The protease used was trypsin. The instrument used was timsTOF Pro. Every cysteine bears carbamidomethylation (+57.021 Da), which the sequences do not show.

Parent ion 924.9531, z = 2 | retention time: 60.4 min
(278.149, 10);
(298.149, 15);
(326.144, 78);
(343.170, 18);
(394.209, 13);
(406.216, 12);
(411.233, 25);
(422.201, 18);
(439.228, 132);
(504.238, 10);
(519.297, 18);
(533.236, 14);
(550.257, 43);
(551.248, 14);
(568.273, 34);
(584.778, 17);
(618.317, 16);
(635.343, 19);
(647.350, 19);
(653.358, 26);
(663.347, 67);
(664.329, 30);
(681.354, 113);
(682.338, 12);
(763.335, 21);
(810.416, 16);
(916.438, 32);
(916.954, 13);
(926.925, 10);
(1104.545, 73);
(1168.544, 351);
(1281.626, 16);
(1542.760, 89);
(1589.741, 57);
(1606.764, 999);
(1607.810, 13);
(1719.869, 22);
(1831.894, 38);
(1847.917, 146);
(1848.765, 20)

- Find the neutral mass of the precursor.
  With 1.00728 as the proton mass, (m/z − 1.00728) × 2 = 1847.892 Da.

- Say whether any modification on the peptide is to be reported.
  Yes, oxidation on M8.

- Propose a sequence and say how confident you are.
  {"EIPNNIPM(+15.99)NYQIQMK": "confident"}

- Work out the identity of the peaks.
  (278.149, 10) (y2+);
(298.149, 15) (?);
(326.144, 78) (internal-PNN);
(343.170, 18) (?);
(394.209, 13) (?);
(406.216, 12) (y3+);
(411.233, 25) (?);
(422.201, 18) (?);
(439.228, 132) (internal-IPNN);
(504.238, 10) (?);
(519.297, 18) (y4+);
(533.236, 14) (?);
(550.257, 43) (b5-H2O+);
(551.248, 14) (b5-NH3+);
(568.273, 34) (b5+);
(584.778, 17) (y9++);
(618.317, 16) (?);
(635.343, 19) (?);
(647.350, 19) (y5+);
(653.358, 26) (a6+);
(663.347, 67) (b6-H2O+);
(664.329, 30) (b6-NH3+);
(681.354, 113) (b6+);
(682.338, 12) (?);
(763.335, 21) (?);
(810.416, 16) (y6+);
(916.438, 32) (precursor-NH3++);
(916.954, 13) (?);
(926.925, 10) (?);
(1104.545, 73) (y9-CH4SO+);
(1168.544, 351) (y9+);
(1281.626, 16) (y10+);
(1542.760, 89) (y13-CH4SO+);
(1589.741, 57) (y13-NH3+);
(1606.764, 999) (y13+);
(1607.810, 13) (?);
(1719.869, 22) (y14+);
(1831.894, 38) (?);
(1847.917, 146) (?);
(1848.765, 20) (?)

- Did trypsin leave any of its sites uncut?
  Zero missed sites.